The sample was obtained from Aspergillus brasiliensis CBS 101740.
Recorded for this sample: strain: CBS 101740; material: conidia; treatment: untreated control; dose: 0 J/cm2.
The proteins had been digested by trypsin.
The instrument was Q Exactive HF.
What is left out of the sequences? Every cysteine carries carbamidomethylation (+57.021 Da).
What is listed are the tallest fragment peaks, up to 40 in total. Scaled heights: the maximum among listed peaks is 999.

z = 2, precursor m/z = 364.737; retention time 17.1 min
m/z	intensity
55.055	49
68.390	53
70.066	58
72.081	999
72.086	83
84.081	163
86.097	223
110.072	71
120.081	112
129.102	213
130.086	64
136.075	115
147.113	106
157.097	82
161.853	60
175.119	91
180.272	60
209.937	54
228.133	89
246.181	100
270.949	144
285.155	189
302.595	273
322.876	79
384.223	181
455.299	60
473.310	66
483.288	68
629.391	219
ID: VGVQVVK
Match confidence: 99%
Also possible: nothing close
Calculated mass: 727.4592 Da | Share of listed intensity explained: 63% | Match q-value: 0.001 | Protein: Mannitol 2-dehydrogenase (ASPBRDRAFT_197155, A0A1L9UFL0) | Position in protein: 289-295 | Organism: Aspergillus brasiliensis
Ions assigned:
55.055	49	n/a
68.390	53	n/a
70.066	58	n/a
72.081	999	immonium V
72.086	83	n/a
84.081	163	immonium K-NH3
86.097	223	n/a
110.072	71	n/a
120.081	112	n/a
129.102	213	a2
130.086	64	y1-NH3
136.075	115	n/a
147.113	106	y1
157.097	82	b2
161.853	60	n/a
175.119	91	n/a
180.272	60	n/a
209.937	54	n/a
228.133	89	VQ internal
246.181	100	y2
270.949	144	n/a
285.155	189	GVQ internal
302.595	273	n/a
322.876	79	n/a
384.223	181	b4
455.299	60	y4-H2O
473.310	66	y4
483.288	68	b5
629.391	219	y6